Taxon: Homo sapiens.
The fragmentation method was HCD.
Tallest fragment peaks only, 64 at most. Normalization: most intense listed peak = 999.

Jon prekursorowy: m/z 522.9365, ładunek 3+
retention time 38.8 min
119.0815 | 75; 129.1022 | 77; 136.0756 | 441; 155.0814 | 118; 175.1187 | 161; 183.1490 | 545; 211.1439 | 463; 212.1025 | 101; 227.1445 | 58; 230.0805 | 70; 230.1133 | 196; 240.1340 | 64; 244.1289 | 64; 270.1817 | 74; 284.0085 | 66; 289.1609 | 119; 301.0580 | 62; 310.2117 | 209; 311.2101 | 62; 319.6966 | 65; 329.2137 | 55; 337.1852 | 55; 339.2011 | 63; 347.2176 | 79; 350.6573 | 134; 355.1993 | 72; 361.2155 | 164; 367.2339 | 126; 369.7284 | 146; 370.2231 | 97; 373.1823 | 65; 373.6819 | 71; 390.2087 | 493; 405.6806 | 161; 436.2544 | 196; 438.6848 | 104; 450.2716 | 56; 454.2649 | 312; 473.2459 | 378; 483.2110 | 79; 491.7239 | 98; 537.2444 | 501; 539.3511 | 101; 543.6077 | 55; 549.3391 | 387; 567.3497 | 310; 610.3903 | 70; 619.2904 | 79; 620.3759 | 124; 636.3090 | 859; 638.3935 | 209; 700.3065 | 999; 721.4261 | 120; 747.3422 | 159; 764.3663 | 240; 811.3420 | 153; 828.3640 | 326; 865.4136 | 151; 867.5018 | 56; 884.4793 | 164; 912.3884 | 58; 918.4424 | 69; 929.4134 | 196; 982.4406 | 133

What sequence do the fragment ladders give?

Precursor m/z = 522.9365, charge = 3+, neutral mass = 1565.788 Da.

For the y series, read from the C-terminus and start from water plus a proton (19.018):
y1 175.1187: +156.1009 = R
y2 289.1609: +114.0422 = N
y3 390.2087: +101.0478 = T
y4 537.2444: +147.0357 = M(+15.99)
y5 700.3065: +163.0621 = Y
y6 828.3640: +128.0575 = Q
y7 929.4134: +101.0494 = T
What is left from the last y ion to MH+: 637.38 = residues left unassigned

Starting from a proton (1.007), the b series reads from the N-terminus:
b2 211.1439: +210.1366 = a gap that may be L/I + P (this step gives no order)
b3 310.2117: +99.0678 = V
b4 367.2339: +57.0222 = G
b5 454.2649: +87.0310 = S
b6 567.3497: +113.0848 = L/I

Joining the ladders at b 567.3497 and y 929.4134: 71.04 = A

Reading, N- to C-terminus: <210.1366>VGSLATQYM(ox)TNR (unresolved stretches are given as masses). Any L could be I.

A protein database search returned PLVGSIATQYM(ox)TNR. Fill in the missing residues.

Gap 210.1366 -> PL (210.137)
Whole peptide: calculated 1565.787 Da, measured 1565.788.

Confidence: 0.99
Fragment assignments: y(5) (700.3065), y(5)-CH4SO (636.3090), a(2) (183.1490), y(4) (537.2444), y(3) (390.2087), b(2) (211.1439), Imm-Y (136.0756), b(6)-H2O (549.3391), y(4)-CH4SO (473.2459), y(6) (828.3640), b(5) (454.2649), b(6) (567.3497), y(6)-CH4SO (764.3663), b(3) (310.2117), TQ internal (230.1133), y(7) (929.4134), b(5)-H2O (436.2544), y(1) (175.1187), y(6)-H2O²⁺ (405.6806), y(6)-NH3 (811.3420), y(7)-CH4SO (865.4136), y(5)²⁺ (350.6573), y(8)-H2O (982.4406), b(4) (367.2339), b(7)-H2O (620.3759), b(8)-H2O (721.4261), y(2) (289.1609), a(6) (539.3511), TQ-H2O internal (212.1025), y(8)-H2O²⁺ (491.7239), LVG internal (270.1817), y(3)-NH3 (373.1823), VGS internal (244.1289), y(7)-NH3 (912.3884)